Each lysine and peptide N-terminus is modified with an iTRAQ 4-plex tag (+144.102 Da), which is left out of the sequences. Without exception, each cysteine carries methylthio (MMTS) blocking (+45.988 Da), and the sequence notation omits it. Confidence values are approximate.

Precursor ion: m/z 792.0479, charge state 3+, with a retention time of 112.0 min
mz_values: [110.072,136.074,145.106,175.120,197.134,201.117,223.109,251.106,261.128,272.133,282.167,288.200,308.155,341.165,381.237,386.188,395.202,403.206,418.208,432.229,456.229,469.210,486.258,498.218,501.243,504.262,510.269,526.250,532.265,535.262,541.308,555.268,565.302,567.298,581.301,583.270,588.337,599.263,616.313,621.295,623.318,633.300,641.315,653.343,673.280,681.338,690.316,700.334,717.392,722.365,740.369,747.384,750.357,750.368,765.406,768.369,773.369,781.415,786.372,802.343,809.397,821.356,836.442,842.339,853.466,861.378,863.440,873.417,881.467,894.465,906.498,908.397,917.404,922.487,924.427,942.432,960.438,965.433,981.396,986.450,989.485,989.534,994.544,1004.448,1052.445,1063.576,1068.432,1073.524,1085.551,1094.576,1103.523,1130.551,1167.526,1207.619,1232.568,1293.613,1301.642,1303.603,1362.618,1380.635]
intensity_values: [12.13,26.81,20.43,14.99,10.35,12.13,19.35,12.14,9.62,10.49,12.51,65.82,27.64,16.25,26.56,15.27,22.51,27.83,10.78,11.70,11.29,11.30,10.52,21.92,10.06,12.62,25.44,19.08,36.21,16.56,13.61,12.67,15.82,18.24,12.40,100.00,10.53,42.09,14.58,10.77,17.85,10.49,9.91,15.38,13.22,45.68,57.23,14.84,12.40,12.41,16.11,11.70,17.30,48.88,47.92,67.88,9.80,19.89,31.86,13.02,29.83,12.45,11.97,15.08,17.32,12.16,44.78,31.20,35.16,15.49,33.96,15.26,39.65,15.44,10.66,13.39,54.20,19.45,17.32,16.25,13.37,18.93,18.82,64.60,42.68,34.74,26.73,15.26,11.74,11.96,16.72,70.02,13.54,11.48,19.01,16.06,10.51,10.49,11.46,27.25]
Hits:
1. HVEGNSIISYGLSSYGYDIR, 0.99
Mods: only the fixed ones | Monoisotopic mass: 2373.1723 Da | Precursor mass error: -21.2 ppm | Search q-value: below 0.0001 | Protein match: dCTP deaminase (dcd, B5EN98) | Protein positions: 29-48 | Protein's organism: Acidithiobacillus ferrooxidans | Measured neutral mass: 2373.122 Da
Identified fragments: 110.072 = imm H | 136.074 = imm Y | 175.120 = y1 | 282.167 = b1 | 288.200 = y2 | 381.237 = b2 | 432.229 = b7-H2O++ | 567.298 = b4 | 623.318 = y5 | 653.343 = a5 | 681.338 = b5 | 750.368 = b6-H2O | 768.369 = b6 | 786.372 = y6 | 853.466 = a7 | 863.440 = b7-H2O | 873.417 = y7 | 881.467 = b7 | 924.427 = y17-NH3++ | 942.432 = y8-H2O | 960.438 = y8 | 994.544 = b8 | 1063.576 = b9-H2O | 1073.524 = y9 | 1130.551 = y10 | 1293.613 = y11 | 1301.642 = b11 | 1362.618 = y12-H2O | 1380.635 = y12
Probable co-eluting peptide: YSMGPLLTAEVSGSM(+15.99)GTENNR (3+, m/z 792.05): 395.202 = b2 | 403.206 = y3 | 690.316 = y6 | 1068.432 = y10 | 1207.619 = b10

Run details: Organism(s): Acidithiobacillus ferrooxidans ATCC 53993. Recorded for this sample: strain: ATCC 53993; material: cells; itraq mix: control (114), adapted to 100 mM CdSO4 (115), 60 min shock in 75 mM CdSO4 (116). Protease used: trypsin. Source instrument: TripleTOF 5600.